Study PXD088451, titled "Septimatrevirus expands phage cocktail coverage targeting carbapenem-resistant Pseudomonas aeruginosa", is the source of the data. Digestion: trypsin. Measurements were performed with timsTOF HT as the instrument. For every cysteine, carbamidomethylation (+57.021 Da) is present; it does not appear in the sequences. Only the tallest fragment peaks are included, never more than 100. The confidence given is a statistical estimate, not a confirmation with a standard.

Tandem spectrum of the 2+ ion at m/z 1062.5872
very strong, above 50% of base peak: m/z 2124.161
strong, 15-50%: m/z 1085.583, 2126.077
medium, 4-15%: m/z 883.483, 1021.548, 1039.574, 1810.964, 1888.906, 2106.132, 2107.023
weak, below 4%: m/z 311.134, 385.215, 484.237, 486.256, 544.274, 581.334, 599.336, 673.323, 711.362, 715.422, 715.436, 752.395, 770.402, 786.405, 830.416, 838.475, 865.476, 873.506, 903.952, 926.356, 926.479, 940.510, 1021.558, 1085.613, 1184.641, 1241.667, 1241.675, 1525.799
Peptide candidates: {"LTVGDIGNLGVPDSAPISATVK": "probable"}
Calculated mass: 2123.1474 Da; Intensity explained: 69%; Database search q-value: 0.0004; Measured neutral mass: 2123.160 Da
Peak annotations: 486.256 -> b5, 581.334 -> b6-H2O, 599.336 -> b6, 715.436 -> y7, 752.395 -> b8-H2O, 770.402 -> b8, 865.476 -> b9-H2O, 873.506 -> y9, 883.483 -> b9, 940.510 -> b10, 1021.558 -> b11-H2O, 1039.574 -> b11, 1085.583 -> y11, 1184.641 -> y12, 1241.675 -> y13, 1525.799 -> y16, 1810.964 -> y19, 2124.161 -> prec